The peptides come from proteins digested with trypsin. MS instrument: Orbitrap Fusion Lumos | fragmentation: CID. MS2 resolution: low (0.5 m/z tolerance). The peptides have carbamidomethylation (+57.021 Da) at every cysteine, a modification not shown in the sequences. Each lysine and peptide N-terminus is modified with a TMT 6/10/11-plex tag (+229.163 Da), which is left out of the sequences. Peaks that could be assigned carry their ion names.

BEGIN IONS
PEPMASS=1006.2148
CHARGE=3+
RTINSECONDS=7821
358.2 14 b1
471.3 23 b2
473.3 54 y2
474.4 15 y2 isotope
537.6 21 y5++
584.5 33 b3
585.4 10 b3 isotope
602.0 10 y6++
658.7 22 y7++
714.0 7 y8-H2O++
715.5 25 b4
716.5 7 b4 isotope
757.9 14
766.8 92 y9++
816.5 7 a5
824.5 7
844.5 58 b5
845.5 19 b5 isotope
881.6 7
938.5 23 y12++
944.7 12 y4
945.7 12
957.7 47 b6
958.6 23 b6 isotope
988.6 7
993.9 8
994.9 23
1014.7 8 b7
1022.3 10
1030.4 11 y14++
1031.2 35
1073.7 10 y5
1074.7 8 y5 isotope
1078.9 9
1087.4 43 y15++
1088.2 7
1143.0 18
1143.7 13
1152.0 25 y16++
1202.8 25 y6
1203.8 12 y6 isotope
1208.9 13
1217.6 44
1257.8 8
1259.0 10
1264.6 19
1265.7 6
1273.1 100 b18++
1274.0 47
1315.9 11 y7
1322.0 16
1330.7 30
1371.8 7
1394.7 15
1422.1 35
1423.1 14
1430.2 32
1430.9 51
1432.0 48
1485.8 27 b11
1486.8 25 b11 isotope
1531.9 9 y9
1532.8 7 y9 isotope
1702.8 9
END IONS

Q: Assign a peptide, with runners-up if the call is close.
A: QLLMELGQNNDSEIEENKPK
Probability: 99%

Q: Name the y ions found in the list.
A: y2, y4, y5, y6, y7, y9, y12, y14, y15 and y16.

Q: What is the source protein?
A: Inositol hexakisphosphate and diphosphoinositol-pentakisphosphate kinase 2 (PPIP5K2, O43314), residues 439 to 458.

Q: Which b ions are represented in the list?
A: b1, b2, b3, b4, b5, b6, b7, b11 and b18.